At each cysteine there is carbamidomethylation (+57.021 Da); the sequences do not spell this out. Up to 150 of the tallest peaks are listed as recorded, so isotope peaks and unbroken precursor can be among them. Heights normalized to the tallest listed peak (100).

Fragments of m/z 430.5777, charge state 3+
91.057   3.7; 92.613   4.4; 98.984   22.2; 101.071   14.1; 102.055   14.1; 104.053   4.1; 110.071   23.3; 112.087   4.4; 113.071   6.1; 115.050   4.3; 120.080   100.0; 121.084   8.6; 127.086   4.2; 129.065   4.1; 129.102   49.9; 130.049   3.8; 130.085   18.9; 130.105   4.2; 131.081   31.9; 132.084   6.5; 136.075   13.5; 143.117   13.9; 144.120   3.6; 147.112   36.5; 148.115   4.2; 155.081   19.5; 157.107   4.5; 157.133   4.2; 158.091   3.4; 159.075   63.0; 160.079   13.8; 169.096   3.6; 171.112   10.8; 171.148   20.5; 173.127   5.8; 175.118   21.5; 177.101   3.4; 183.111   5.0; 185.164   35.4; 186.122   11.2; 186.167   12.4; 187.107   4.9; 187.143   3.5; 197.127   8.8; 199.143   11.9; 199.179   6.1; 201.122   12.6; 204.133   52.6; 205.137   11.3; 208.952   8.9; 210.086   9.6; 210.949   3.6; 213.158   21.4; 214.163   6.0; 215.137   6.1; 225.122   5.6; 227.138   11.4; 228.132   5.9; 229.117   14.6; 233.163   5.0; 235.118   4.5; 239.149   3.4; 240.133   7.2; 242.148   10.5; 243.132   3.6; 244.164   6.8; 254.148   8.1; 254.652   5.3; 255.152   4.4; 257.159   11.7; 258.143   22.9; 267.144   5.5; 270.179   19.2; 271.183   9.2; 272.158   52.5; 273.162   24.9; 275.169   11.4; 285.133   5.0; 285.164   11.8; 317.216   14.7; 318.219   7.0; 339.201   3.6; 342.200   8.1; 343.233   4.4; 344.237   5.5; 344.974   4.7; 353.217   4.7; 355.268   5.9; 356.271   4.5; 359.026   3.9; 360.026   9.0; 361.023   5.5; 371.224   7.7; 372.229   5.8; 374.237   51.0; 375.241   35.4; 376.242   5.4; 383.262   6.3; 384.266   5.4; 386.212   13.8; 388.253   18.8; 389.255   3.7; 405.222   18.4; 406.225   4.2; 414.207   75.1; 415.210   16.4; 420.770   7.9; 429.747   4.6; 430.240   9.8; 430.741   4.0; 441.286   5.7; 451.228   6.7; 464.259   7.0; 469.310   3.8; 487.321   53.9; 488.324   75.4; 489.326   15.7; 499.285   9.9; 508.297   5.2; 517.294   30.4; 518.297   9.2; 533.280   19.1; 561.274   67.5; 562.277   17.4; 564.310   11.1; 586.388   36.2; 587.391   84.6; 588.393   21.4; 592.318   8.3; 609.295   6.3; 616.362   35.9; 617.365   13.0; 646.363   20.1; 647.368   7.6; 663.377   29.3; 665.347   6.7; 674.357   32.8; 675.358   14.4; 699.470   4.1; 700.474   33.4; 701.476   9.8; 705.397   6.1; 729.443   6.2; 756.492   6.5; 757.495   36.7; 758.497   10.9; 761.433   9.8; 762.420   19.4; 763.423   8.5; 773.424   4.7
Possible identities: {"RQEFLVELQK": "99%"}
PTMs: none | Error: -2.1 ppm | Explained intensity: 33% | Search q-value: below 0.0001 | Source protein: Septin (SEPTIN10, A0A671WNI0)
Annotation: immonium F = 120.080 | b3+ = 414.207 | b4+ = 561.274 | y1-H2O+ = 129.102 | y1+ = 147.112 | y5+ = 616.362 | b5+ = 674.357 | y4+ = 517.294 | y2-NH3+ = 258.143 | a5+ = 646.363 | a4+ = 533.280 | y1-NH3+ = 130.085 | y3+ = 388.253 | b4+ isotope = 562.277 | b3+ isotope = 415.210 | b5+ isotope = 675.358 | immonium E = 102.055 | immonium Q = 101.071 | a3+ = 386.212 | y5+ isotope = 617.365 | b2+ = 285.164 | y2-H2O+ = 257.159 | y2+ = 275.169 | y4-H2O+ = 499.285 | y4+ isotope = 518.297 | immonium F isotope = 121.084 | internal LVE = 342.200 | y3-NH3+ = 371.224 | a5+ isotope = 647.368 | y6+ = 729.443 | b6+ = 773.424 | immonium R-NH3 = 112.087 | y1+ isotope = 148.115 | y1-H2O+ isotope = 130.105 | y3+ isotope = 389.255

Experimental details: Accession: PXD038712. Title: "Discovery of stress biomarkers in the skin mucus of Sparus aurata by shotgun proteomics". Species of origin: Sparus aurata. Sample details: material: skin mucus; treatment: repeated net-handling. Proteolysis: trypsin. Instrument | Q Exactive.